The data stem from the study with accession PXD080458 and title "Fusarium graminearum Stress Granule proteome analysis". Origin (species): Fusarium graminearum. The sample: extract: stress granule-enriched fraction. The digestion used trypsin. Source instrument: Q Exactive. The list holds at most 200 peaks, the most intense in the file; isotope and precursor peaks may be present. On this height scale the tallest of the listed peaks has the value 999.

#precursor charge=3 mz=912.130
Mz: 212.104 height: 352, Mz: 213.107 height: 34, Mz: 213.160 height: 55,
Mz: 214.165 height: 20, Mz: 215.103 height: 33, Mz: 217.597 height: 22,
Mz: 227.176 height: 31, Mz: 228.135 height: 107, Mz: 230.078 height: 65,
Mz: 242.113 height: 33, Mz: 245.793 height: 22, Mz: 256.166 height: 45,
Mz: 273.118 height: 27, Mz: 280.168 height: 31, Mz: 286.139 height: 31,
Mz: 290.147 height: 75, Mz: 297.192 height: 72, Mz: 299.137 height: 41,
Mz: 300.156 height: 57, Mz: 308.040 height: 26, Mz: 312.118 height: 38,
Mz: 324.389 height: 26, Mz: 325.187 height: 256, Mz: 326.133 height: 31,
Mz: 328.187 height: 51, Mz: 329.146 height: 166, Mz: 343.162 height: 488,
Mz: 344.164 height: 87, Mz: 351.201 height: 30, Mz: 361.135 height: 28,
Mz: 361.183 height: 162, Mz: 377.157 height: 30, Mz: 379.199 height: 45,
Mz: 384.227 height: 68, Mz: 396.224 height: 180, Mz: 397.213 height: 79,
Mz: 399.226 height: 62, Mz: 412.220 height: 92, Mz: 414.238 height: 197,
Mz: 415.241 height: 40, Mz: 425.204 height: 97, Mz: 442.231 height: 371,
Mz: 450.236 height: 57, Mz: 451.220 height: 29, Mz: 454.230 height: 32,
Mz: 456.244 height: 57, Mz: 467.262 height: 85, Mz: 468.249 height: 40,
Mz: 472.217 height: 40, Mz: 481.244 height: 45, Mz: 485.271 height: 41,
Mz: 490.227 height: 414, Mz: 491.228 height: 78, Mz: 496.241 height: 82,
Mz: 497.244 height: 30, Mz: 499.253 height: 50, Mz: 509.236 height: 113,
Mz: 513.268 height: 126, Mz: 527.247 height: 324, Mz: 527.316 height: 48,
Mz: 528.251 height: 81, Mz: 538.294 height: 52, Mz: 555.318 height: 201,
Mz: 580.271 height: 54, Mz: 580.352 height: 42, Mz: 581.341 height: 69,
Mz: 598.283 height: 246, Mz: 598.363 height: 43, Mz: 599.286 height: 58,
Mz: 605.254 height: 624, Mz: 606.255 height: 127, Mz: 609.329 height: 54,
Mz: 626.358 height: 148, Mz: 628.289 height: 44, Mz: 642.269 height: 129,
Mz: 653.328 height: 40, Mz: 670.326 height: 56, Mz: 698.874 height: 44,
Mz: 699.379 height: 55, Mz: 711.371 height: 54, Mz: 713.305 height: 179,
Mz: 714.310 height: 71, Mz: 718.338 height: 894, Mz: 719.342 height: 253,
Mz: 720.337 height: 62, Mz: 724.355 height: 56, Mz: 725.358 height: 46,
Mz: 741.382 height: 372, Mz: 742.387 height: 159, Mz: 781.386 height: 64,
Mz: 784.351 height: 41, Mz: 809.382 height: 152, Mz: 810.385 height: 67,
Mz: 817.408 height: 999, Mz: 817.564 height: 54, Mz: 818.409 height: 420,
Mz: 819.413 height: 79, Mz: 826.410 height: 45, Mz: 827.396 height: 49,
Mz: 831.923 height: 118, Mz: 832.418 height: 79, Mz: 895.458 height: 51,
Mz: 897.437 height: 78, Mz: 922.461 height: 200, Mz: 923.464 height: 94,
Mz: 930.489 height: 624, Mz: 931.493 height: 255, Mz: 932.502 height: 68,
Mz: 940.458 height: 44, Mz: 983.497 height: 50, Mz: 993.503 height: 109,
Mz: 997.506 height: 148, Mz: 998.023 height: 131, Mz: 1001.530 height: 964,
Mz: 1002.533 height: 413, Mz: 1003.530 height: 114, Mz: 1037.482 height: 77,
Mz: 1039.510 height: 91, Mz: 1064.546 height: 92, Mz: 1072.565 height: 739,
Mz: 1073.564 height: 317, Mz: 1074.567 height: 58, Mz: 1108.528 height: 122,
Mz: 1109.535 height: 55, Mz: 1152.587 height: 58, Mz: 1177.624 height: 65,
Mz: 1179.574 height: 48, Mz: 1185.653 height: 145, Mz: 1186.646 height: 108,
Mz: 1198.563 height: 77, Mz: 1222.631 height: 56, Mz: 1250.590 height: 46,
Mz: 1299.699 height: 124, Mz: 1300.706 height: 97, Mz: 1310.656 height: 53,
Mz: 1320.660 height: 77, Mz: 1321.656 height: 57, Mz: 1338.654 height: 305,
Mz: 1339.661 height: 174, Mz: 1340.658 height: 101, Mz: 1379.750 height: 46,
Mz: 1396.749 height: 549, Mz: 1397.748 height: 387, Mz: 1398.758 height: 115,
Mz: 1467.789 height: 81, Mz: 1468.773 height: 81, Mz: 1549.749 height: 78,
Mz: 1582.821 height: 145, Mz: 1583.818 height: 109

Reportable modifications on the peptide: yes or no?
No reportable modification.

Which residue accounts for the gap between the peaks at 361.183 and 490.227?
A residue mass of 129.043, that of glutamate (E), matches the observed gap of 129.044.

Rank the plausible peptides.
1) LNDVLADPGSGIDAPNLAALVLDEADR [90%]

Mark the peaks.
PN internal (212.104), PN internal iso1 (213.107), VL internal (213.160), VL internal iso1 (214.165), DV internal (215.103), b2 (228.135), ND internal (230.078), PGS internal (242.113), LAA internal (256.166), y2-17 (273.118), GID internal (286.139), y2 (290.147), PGSG internal (299.137), LAD internal (300.156), PNL internal (325.187), b3-17 (326.133), DVL internal (328.187), NDV internal (329.146), b3 (343.162), b3 iso1 (344.164), y3 (361.183), APNL internal (396.224), DVLA internal (399.226), PGSGI internal (412.220), a4 (414.238), a4 iso1 (415.241), b4-17 (425.204), b4 (442.231), PNLAA internal (467.262), y4-18 (472.217), y4 (490.227), y4 iso1 (491.228), PGSGID internal (527.247), a5 (527.316), PGSGID internal iso1 (528.251), b5-17 (538.294), b5 (555.318), PNLAAL internal (580.352), y5 (605.254), y5 iso1 (606.255), b6-17 (609.329), b6 (626.358), y13^2 (698.874), y13^2 iso1 (699.379), y6 (718.338), y6 iso1 (719.342), b7-17 (724.355), b7-17 iso1 (725.358), b7 (741.382), b7 iso1 (742.387), y7 (817.408), y7 iso1 (818.409), y7 iso2 (819.413), b9 (895.458), y8 (930.489), y8 iso1 (931.493), y8 iso2 (932.502), y20^2 (997.506), y9 (1001.530), y9 iso1 (1002.533), y9 iso2 (1003.530), b11 (1039.510), y10 (1072.565), y10 iso1 (1073.564), y10 iso2 (1074.567), b12 (1152.587), y11 (1185.653), b13-17 (1250.590), y12 (1299.699), y12 iso1 (1300.706), a14 (1310.656), b14-18 (1320.660), b14-18 iso1 (1321.656), b14 (1338.654), b14 iso1 (1339.661), b14 iso2 (1340.658), y13 (1396.749), y13 iso1 (1397.748), y13 iso2 (1398.758), y14 (1467.789), b16 (1549.749), y15 (1582.821), y15 iso1 (1583.818)

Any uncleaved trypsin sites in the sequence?
No site was missed.